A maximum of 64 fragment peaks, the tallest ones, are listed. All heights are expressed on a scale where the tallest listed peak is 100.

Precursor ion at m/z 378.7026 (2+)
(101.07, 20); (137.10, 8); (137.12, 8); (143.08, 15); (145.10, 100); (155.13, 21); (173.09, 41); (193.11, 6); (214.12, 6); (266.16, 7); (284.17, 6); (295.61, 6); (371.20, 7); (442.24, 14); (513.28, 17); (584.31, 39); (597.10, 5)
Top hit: TAAAASEK[Label:13C(6)15N(2)]
ID confidence: 99%
Monoisotopic mass: 755.3905 Da | Precursor mass error: +0.2 ppm | Matched intensity: 86% | Backbone bonds with an ion: 6 of 7 | Source protein: Leydig cell tumor 10 kDa protein homolog (C19orf53, Q9UNZ5) | Position in protein: 18-25 | Species: Homo sapiens | Observed mass: 755.391 Da | Order taken from the database: T1-A2
Matched peaks:
155.13: y1
284.17: y2
371.20: y3
442.24: y4
513.28: y5
584.31: y6
173.09: b2
137.12: y1-H2O
266.16: y2-H2O
145.10: a2
143.08: int. AA
214.12: int. AAA

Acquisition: Species sampled: Homo sapiens. The sample: strain: HEK293T; material: nuclear extract pull-down; extract: mononucleosome pull-down, in-gel digest; bait: H2AK119ub1 mononucleosome and unmodified H2A mononucleosome mixed. The digesting enzyme was trypsin. Fragmentation was carried out by HCD, with Q Exactive as the instrument.